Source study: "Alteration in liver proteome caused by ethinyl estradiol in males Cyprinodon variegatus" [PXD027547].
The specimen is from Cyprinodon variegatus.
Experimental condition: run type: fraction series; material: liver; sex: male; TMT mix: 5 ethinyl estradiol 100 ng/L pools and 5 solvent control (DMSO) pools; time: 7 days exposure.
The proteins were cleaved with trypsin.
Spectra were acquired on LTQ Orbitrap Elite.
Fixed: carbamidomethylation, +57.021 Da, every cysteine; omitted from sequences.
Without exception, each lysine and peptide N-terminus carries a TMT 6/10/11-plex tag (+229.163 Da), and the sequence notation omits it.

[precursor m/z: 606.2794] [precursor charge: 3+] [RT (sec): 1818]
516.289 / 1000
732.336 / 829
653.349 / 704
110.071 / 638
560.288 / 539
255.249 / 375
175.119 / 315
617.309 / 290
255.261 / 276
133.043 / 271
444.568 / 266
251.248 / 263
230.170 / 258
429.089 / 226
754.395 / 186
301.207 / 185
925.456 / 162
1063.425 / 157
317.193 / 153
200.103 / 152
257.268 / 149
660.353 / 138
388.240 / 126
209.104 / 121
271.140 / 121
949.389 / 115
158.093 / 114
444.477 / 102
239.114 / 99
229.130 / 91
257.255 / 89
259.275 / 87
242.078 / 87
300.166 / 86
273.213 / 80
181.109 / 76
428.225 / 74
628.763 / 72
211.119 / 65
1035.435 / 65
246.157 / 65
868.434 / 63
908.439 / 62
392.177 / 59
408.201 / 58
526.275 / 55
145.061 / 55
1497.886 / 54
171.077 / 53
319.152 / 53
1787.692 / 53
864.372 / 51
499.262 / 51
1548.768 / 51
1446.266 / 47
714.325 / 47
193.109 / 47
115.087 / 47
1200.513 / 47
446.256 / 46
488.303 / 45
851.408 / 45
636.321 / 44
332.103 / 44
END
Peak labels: 110.071 [Imm-H]; 133.043 [Imm-C(cam)]; 145.061 [int(SG)]; 158.093 [y1-NH3]; 175.119 [y1]; 181.109 [int(HA-CO)]; 200.103 [int(AQ)]; 209.104 [int(HA)]; 211.119 [int(TH-CO)]; 229.130 [y2-NH3]; 230.170 [whole tag]; 239.114 [int(TH)]; 246.157 [y2]; 271.140 [int(AQA)]; 273.213 [a1]; 300.166 [y3-NH3]; 301.207 [b1]; 317.193 [y3]; 332.103 [int(CGN)]; 388.240 [b2]; 408.201 [int(HAQA)]; 428.225 [y4-NH3]; 499.262 [y5-NH3]; 516.289 [y5]; 560.288 [b4]; 617.309 [b5]; 636.321 [y6-NH3]; 653.349 [y6]; 714.325 [b6-H2O]; 732.336 [b6]; 754.395 [y7]; 851.408 [y8-NH3]; 868.434 [y8]; 908.439 [y9-NH3]; 925.456 [y9]; 949.389 [b8]; 1035.435 [a9]; 1063.425 [b9]; 1200.513 [y11]
Ranked matches:
  ASGDGDCGNTHAQAAR (confident)
Modified residues: only the fixed ones
Formula: C67[13C]4H114N25[15N]O28S
Error: +2.3 ppm
Bonds covered: 13 of 15
Taxon: Cyprinodon variegatus
Stretches of unproven order: G3-D4, A12-Q13